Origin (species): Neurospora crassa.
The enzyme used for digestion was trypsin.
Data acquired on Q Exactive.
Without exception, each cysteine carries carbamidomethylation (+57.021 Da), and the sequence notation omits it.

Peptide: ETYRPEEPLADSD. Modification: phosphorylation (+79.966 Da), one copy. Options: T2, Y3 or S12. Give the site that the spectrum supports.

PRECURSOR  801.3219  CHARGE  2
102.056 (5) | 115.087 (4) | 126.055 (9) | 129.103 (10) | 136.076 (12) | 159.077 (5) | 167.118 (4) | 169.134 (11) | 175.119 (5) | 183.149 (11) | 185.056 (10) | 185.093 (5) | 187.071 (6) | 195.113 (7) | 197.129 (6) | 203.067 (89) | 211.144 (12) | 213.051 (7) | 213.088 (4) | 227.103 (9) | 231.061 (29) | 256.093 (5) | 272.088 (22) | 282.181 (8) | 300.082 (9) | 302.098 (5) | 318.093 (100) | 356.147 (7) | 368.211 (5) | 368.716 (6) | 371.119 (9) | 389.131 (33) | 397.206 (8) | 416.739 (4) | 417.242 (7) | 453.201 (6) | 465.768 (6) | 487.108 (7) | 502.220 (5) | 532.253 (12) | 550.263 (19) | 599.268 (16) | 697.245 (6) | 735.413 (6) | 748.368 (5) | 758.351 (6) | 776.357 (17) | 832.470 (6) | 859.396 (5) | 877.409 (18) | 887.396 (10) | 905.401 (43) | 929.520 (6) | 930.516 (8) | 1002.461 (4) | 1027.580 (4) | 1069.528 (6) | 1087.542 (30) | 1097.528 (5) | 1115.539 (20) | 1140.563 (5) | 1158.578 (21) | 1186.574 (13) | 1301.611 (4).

When tested against b4 at 550.263, b7 at 905.401 and b9 at 1115.539, the placement at S12 holds and the placement at Y3 does not. The modification must be on S12, not on T2, to fit b4 at 550.263, b7 at 905.401 and b9 at 1115.539. Localized to S12: ETYRPEEPLADS[Phospho]D.

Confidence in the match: near certain, 99%
Identified fragments:
* 318.09 = y3-H3PO4
* 203.07 = y2-H3PO4
* 905.40 = b7
* 389.13 = y4-H3PO4
* 1087.54 = a9
* 1158.58 = a10
* 1115.54 = b9
* 550.26 = b4
* 877.41 = a7
* 776.36 = b6
* 599.27 = y6-H3PO4
* 1186.57 = b10
* 211.14 = internal PL
* 532.25 = b4-H2O
* 136.08 = imm. Y
* 183.15 = internal PL-CO
* 887.40 = b7-H2O
* 227.10 = internal PE
* 397.21 = internal PLAD
* 282.18 = internal PLA
* 356.15 = internal PEE
* 487.11 = y4
* 187.07 = internal AD
* 453.20 = b7^2+
* 697.25 = y6
* 758.35 = b6-H2O
* 748.37 = a6
* 159.08 = internal AD-CO
* 102.06 = a1
* 502.22 = y5-H3PO4
* 1097.53 = b9-H2O
* 1301.61 = b11
* 213.09 = b2-H2O
* 1002.46 = b8